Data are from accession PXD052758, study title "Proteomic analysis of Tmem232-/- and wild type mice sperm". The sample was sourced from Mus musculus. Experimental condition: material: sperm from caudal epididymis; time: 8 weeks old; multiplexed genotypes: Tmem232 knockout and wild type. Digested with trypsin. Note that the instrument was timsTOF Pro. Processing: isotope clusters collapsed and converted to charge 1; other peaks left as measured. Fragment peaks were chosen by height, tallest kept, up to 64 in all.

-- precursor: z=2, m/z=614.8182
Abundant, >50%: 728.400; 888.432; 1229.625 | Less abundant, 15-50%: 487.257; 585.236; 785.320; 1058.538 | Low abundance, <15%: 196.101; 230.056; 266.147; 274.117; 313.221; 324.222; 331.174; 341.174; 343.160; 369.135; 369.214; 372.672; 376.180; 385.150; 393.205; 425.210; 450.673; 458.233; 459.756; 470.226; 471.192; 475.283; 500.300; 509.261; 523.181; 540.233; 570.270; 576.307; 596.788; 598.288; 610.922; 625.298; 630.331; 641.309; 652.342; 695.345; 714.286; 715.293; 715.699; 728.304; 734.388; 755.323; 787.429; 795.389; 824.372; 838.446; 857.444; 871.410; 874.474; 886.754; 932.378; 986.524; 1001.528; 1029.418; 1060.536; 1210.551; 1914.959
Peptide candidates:
1) AVGLC[Carbamidomethyl]IQSQPR | 90%
Chemical formula: C51H89N17O16S; Error: -14.3 ppm; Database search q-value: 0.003; Measured neutral mass: 1227.622 Da
Fragment assignments:
470.226 → y4-NH3
487.257 → y4
598.288 → y5-NH3
728.400 → y6
871.410 → y7-NH3
888.432 → y7
1001.528 → y8
1058.538 → y9